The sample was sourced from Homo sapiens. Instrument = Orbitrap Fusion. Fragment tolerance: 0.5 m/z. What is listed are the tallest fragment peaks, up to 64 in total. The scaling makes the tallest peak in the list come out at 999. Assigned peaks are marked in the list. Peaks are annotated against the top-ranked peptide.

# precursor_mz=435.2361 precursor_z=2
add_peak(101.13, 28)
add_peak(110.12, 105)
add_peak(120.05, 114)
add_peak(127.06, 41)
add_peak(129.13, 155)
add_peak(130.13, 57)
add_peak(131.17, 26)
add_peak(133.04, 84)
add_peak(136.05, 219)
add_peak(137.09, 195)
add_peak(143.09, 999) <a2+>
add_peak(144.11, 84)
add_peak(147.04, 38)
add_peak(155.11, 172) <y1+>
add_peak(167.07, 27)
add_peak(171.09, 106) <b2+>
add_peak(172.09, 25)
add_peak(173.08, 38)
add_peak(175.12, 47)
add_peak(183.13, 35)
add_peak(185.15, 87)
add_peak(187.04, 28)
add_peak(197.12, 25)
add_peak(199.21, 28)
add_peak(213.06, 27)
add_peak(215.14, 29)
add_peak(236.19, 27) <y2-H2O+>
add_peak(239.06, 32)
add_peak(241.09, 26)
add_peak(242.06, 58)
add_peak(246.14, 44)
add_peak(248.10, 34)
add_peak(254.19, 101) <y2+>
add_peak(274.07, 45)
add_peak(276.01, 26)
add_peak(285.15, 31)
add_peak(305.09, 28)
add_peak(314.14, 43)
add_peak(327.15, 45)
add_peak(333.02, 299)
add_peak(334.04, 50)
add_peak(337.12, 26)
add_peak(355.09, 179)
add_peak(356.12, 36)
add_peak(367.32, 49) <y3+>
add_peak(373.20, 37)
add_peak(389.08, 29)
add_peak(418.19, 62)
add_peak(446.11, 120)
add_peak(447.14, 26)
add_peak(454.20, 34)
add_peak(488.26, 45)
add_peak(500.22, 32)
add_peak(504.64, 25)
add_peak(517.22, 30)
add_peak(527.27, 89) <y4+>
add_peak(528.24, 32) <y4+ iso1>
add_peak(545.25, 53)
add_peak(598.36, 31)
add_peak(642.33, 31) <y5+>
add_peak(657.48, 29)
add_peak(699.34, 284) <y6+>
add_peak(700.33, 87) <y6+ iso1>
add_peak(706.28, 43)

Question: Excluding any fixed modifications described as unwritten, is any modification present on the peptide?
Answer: Yes, it is modified: carbamidomethylation on C5 and a heavy SILAC label on K8.

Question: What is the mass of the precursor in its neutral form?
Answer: 868.458 Da; that is (m/z − 1.00728) times 2.

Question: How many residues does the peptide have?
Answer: Residues: 8.

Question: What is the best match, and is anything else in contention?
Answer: GLGDC(+57.02)LVK(+8.01) - confident, 99%

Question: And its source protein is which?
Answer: ADP/ATP translocase 2 (SLC25A5, P05141), residues 156 to 163 (not unique: other genes encoding it, 1).

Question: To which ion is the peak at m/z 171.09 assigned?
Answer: The m/z 171.09 peak is b2+, meaning the first 2 residues (GL), charge 1+.

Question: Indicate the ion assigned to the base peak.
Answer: The signal at m/z 143.09 is annotated a2+: the first 2 residues (GL), charge 1+, minus CO.

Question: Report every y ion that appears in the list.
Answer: y1, y2, y3, y4, y5 and y6.